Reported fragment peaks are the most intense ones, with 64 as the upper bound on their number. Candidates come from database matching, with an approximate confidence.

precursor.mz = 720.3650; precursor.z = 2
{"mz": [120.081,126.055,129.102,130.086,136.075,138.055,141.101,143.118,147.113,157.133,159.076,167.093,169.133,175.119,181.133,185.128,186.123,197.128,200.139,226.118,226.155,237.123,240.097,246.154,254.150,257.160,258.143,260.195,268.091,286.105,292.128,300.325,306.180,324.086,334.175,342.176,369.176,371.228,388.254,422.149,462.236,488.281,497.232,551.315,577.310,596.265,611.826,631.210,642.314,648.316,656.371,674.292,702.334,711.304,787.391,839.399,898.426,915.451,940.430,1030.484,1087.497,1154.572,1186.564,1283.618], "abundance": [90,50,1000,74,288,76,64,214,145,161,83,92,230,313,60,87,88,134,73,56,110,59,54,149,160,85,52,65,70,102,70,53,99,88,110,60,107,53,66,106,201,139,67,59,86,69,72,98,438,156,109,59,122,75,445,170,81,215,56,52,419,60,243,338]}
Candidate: (cam)-VPVGDQPSDIEAR 80%
Observed mass: 1438.715 Da
Assignments:
129.102  a1
169.133  internal PV-CO
175.119  y1
197.128  internal PV
226.118  internal QP
226.155  a2
246.154  y2
254.150  b2
369.176  internal PVGD
488.281  y4
497.232  internal PVGDQ
642.314  y12(2+)
787.391  y7
898.426  y8-NH3
915.451  y8
1030.484  y9
1087.497  y10
1186.564  y11
1283.618  y12

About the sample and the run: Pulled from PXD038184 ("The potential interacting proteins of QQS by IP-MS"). Sample origin: Arabidopsis thaliana. Sample conditions: material: anthers; time: flower stage 12-15; extract: immunoprecipitate. Enzyme: trypsin. Note that the data were acquired on LTQ with HCD fragmentation.